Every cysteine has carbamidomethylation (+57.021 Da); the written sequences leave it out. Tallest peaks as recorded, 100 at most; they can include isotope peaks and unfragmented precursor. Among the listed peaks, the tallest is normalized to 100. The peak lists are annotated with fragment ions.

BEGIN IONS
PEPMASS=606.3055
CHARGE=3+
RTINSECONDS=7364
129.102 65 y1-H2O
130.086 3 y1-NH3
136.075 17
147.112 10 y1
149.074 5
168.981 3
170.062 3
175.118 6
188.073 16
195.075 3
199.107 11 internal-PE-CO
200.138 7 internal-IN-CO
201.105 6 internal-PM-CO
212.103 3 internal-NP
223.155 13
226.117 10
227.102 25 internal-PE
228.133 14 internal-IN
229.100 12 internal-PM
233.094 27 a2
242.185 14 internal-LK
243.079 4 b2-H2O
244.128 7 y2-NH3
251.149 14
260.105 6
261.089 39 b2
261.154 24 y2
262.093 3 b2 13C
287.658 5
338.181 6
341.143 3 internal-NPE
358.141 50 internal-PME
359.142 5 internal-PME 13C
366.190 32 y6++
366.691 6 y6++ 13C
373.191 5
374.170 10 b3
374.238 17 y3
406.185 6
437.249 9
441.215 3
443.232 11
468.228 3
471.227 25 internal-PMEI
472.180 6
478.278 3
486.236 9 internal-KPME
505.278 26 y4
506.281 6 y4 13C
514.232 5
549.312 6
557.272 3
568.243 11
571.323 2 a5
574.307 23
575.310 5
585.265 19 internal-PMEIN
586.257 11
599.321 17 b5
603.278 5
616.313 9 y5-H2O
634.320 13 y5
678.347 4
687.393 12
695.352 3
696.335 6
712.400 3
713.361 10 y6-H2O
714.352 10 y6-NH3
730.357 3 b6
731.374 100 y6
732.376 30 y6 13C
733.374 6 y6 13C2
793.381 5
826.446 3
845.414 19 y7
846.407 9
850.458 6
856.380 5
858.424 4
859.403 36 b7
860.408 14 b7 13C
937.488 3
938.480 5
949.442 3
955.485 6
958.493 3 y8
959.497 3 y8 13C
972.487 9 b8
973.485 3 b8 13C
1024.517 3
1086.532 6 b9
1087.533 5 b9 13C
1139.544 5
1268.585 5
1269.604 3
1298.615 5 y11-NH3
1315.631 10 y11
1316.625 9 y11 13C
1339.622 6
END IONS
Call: MQ[Deamidated]LKPMEINPEMLNK [0.90]
Monoisotopic mass: 1815.8933 Da
Precursor mass error: +0.8 ppm
Intensity explained: 71%
Cleavages seen: 13 of 14
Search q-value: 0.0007
Observed mass: 1815.895 Da

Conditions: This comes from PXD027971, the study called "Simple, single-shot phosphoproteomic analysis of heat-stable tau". The study covers Macaca mulatta and Rattus norvegicus. The protease here was trypsin. These spectra were measured on Q Exactive.